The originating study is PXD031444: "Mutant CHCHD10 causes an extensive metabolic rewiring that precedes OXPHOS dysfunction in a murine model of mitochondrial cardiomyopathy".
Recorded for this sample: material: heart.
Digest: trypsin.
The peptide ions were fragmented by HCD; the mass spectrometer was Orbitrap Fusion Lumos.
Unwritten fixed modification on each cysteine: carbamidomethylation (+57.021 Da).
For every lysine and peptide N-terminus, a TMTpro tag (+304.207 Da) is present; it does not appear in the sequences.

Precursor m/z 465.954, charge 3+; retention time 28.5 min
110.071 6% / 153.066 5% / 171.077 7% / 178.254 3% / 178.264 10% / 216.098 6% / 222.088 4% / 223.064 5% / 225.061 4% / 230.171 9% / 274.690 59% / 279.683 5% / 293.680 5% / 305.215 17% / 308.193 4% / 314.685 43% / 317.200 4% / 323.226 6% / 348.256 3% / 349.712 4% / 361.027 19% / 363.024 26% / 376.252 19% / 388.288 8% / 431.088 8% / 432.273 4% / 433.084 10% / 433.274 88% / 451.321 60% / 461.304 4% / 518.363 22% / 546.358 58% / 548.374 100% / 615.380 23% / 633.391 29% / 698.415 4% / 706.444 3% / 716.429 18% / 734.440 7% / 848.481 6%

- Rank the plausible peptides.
  AGISTNPK
Est. probability: 99%
Other possibilities: none in contention

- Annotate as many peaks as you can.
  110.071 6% none / 153.066 5% none / 171.077 7% none / 178.254 3% none / 178.264 10% none / 216.098 6% int. TN / 222.088 4% none / 223.064 5% none / 225.061 4% none / 230.171 9% none / 274.690 59% y2(2+) / 279.683 5% none / 293.680 5% none / 305.215 17% intact tag / 308.193 4% none / 314.685 43% none / 317.200 4% none / 323.226 6% none / 348.256 3% a1 / 349.712 4% none / 361.027 19% none / 363.024 26% none / 376.252 19% b1 / 388.288 8% none / 431.088 8% none / 432.273 4% none / 433.084 10% none / 433.274 88% b2 / 451.321 60% y1 / 461.304 4% none / 518.363 22% a3 / 546.358 58% b3 / 548.374 100% y2 / 615.380 23% b4-H2O / 633.391 29% b4 / 698.415 4% none / 706.444 3% a5 / 716.429 18% b5-H2O / 734.440 7% b5 / 848.481 6% b6